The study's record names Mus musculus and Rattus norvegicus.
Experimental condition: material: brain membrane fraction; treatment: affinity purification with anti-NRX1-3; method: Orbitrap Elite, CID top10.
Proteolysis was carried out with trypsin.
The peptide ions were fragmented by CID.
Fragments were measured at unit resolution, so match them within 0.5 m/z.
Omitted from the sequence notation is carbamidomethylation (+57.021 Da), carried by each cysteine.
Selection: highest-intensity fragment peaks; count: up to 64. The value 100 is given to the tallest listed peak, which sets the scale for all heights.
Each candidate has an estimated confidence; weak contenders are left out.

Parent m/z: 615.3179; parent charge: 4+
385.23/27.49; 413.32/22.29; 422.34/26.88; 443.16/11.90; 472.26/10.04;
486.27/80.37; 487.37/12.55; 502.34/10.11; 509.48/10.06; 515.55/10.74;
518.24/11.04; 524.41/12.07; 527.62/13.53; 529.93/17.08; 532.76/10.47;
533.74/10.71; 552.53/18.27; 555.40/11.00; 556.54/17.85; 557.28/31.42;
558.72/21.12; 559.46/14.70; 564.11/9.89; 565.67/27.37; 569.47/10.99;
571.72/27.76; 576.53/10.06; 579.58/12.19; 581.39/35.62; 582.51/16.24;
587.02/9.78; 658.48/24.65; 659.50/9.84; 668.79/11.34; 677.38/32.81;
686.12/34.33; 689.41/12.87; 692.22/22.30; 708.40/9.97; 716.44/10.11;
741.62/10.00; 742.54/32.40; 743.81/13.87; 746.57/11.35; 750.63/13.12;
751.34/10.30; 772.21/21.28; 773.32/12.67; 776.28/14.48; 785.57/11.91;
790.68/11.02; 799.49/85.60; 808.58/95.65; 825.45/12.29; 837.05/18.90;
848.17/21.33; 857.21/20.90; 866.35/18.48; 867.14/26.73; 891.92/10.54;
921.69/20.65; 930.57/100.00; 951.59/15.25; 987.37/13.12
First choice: QSPVNIETSHM[+15.9949]IFDPFLTPLR
Conf.: fairly high, 90%
Modifications: oxidation on M11; Elemental formula: C111H172N28O33S; Bond coverage: 6 of 20; Order not shown by the fragments: Q1-I12, F13-D14, P19-R21
Annotation: 385.23 [y3]; 486.27 [y4]; 487.37 [y4+i]; 677.38 [b12^2]; 746.57 [y6]; 799.49 [b14-18^2]; 808.58 [b14^2]; 857.21 [b15^2]; 930.57 [b16^2]